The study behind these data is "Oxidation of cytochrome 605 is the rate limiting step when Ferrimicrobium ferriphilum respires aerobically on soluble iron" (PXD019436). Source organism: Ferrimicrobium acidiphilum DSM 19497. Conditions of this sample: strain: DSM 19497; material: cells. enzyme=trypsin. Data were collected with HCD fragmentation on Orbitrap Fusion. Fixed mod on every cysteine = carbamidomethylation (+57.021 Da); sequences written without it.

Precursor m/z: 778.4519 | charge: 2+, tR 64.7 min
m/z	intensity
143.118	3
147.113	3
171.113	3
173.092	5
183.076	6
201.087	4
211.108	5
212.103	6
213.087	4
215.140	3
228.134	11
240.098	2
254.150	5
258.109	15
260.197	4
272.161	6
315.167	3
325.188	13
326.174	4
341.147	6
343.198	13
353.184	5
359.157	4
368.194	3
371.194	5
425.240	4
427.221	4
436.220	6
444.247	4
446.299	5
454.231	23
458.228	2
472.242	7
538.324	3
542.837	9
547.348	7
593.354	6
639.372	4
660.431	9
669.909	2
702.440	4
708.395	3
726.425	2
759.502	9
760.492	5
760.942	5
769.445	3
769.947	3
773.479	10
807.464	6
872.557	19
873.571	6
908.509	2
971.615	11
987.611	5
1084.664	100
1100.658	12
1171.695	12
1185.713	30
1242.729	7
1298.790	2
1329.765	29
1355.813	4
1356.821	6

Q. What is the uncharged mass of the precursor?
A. It comes to 1554.889 Da, via (m/z − 1.00728) × 2.

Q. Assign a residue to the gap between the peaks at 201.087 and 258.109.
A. The residue mass of glycine (G) is 57.021, which matches the gap of 57.022.

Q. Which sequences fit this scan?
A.
#1 EAGLTPDIVLTSVLK, secure, 99%

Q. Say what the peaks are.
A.
ion	m/z
y1	147.113
y2	260.197
y4	446.299
y5	547.348
y6	660.431
y7	759.502
y9	987.611
y10	1084.664
y10++	542.837
y11	1185.713
y11++	593.354
y12	1298.790
y13	1355.813
b2	201.087
b3	258.109
b4	371.194
b5	472.242
b2-H2O	183.076
b3-H2O	240.098
b4-H2O	353.184
b5-H2O	454.231
a2	173.092
a4	343.198
a5	444.247
prec-H2O++	769.445
prec-NH3++	769.947
int(GL-CO)	143.118
int(GL)	171.113
int(PD)	213.087
int(LT)	215.140
int(GLT-H2O)	254.150
int(GLT)	272.161
int(PDI)	326.174
int(PDIV)	425.240
int(LTPD)	427.221
int(PDIVL)	538.324
int(PDIVLT)	639.372
y13 13C	1356.821